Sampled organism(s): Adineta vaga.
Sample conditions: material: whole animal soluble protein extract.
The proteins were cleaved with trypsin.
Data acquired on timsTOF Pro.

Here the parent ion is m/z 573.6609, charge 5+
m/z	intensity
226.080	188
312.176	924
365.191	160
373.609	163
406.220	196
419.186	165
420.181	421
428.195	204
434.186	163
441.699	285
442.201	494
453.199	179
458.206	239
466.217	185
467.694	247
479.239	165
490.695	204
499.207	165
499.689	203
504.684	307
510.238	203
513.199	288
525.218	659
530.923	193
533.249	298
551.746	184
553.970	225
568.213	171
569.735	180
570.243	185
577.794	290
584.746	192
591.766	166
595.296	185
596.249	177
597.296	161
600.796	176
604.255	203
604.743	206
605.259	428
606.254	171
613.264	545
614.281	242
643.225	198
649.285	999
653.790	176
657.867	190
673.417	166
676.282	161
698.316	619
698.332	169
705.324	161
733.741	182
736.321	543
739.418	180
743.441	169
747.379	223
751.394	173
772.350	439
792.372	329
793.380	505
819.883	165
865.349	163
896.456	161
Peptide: HHYSPNEC[+57.0215]IALFVAC[+57.0215]LC[+57.0215]HDLDHR, 99%
Chemical formula: C123H182N38O36S3 | Mass error: -2.1 ppm | Matched intensity: 39% | Protein match: Phosphodiesterase (XAT740_LOCUS43620, A0A815XRX3) | Residues: 580-602 | Measured neutral mass: 2863.268 Da | Order not shown by the fragments: H1-S4, P5-N6, L11-F12, V13-A14, L16-C17, H18-D21, H22-R23
Ion assignments:
312.176 y2
525.218 b4
698.316 y11++
613.264 y9++
736.321 b6
605.259 b10++
420.181 b3-H2O
792.372 y6
504.684 b8-NH3++
533.249 y8++
513.199 b8++
467.694 y7-H2O++
604.743 y9-NH3++
604.255 b5-H2O
569.735 b9++
596.249 b10-H2O++
819.883 y13-NH3++
865.349 b7